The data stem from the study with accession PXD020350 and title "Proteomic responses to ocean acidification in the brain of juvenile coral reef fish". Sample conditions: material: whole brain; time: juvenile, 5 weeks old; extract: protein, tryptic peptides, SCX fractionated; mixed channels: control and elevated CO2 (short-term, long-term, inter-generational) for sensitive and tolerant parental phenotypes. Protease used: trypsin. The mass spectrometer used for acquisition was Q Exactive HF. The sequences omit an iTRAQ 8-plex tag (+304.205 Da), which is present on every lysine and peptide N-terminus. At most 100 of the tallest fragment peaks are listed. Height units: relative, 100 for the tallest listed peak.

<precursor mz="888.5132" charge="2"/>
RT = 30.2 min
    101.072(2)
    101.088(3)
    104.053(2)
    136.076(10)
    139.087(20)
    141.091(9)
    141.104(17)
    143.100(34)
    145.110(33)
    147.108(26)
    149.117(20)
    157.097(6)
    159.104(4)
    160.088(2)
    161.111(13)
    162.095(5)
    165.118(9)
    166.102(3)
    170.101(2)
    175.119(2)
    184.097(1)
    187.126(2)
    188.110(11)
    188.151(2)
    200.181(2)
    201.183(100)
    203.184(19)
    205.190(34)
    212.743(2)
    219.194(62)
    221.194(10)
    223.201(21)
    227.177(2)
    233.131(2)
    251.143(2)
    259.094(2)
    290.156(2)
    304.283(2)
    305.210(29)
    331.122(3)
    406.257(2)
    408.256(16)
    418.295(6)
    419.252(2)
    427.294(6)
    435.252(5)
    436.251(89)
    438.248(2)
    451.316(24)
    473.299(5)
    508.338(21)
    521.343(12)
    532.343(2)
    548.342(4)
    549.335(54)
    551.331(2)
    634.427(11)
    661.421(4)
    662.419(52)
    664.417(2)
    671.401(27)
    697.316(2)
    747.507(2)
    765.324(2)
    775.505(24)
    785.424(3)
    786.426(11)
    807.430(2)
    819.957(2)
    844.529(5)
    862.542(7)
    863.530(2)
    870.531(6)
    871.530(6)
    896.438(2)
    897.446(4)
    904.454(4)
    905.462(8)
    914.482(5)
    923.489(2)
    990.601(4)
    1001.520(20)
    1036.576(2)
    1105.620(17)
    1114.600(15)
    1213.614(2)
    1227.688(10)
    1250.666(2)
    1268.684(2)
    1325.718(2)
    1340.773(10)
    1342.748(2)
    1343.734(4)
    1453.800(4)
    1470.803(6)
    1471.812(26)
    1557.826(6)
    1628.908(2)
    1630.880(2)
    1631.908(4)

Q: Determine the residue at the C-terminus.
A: It is lysine (K).

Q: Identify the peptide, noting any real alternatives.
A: MLLLSQDYGK [99%]

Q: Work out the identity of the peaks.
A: 101.072: Imm-Q; 104.053: Imm-M; 136.076: Imm-Y; 227.177: internal LL; 305.210: intact tag; 331.122: internal SQD; 408.256: a1; 436.251: b1; 451.316: y1; 508.338: y2; 521.343: a2; 549.335: b2; 634.427: a3; 662.419: b3; 671.401: y3; 747.507: a4; 775.505: b4; 786.426: y4; 844.529: b5-H2O; 862.542: b5; 914.482: y5; 990.601: b6; 1001.520: y6; 1105.620: b7; 1114.600: y7; 1227.688: y8; 1250.666: b8-H2O; 1268.684: b8; 1325.718: b9; 1340.773: y9

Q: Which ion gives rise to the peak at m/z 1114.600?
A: Identity of m/z 1114.600: y7 - the last 7 residues (LSQDYGK), charge 1+.

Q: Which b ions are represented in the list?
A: b1, b2, b3, b4, b5, b6, b7, b8 and b9.